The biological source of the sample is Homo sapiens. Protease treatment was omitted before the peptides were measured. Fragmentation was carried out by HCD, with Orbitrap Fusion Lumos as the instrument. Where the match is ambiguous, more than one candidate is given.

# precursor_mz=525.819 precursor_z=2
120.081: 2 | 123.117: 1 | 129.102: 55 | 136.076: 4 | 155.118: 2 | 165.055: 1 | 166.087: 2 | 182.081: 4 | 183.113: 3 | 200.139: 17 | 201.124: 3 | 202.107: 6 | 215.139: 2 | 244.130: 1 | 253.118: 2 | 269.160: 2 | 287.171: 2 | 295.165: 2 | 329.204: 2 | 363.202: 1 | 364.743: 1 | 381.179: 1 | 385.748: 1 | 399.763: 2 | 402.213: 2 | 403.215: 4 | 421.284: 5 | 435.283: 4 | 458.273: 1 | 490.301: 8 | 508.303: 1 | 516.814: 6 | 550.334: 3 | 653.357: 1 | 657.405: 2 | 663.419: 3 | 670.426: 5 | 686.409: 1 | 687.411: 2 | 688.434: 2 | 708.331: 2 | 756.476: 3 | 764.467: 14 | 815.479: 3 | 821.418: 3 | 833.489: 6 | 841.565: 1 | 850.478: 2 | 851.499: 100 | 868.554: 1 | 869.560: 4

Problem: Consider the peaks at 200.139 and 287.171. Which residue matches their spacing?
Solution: With a residue mass of 87.032, serine (S) matches the gap of 87.032.

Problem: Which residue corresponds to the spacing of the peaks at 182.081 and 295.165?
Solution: Gap of 113.084 observed, consistent with residue mass 113.084 for leucine or isoleucine (L/I).

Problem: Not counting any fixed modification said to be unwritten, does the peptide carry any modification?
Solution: No, there is none to report.

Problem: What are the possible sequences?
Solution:
* AKSTLRVLY (very strong, 99%)

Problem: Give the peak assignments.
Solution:
| m/z | ion |
|---|---|
| 182.08 | y1 |
| 295.17 | y2 |
| 550.33 | y4 |
| 663.42 | y5 |
| 764.47 | y6 |
| 851.50 | y7 |
| 490.30 | y8++ |
| 200.14 | b2 |
| 287.17 | b3 |
| 657.41 | b6 |
| 329.20 | b6++ |
| 756.48 | b7 |
| 869.56 | b8 |
| 435.28 | b8++ |
| 833.49 | y7-H2O |
| 183.11 | b2-NH3 |
| 269.16 | b3-H2O |
| 841.57 | a8 |
| 516.81 | parent-H2O++ |
| 215.14 | internal-TL |
| 458.27 | internal-STLR |
| 136.08 | imm(Y) |

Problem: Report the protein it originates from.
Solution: Gamma-parvin (PARVG, Q9HBI0), residues 302 to 310.

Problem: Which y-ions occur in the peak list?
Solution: y1, y2, y4, y5, y6, y7 and y8.

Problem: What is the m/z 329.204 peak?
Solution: m/z 329.204, ion b6++, the first 6 residues (AKSTLR), charge 2+.

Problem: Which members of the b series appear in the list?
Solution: b2, b3, b6, b7 and b8.